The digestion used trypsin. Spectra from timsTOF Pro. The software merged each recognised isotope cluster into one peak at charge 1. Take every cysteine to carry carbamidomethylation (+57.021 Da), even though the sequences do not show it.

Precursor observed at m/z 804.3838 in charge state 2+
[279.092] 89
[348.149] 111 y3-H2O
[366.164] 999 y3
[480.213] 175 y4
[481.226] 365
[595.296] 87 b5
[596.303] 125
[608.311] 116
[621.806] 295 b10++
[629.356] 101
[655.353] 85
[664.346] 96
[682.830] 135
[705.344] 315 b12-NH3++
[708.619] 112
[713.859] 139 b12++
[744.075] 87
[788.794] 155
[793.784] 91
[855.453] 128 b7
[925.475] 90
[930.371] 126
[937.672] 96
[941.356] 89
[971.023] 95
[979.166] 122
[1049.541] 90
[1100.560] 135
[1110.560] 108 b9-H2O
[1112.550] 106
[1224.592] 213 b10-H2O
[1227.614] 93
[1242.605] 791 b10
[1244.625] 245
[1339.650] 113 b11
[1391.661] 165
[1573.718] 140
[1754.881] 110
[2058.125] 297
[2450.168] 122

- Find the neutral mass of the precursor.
  1606.753 Da [(m/z − 1.00728) × 2].

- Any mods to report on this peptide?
  No, none.

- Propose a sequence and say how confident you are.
  TWGLHLFSWNPSY [99%]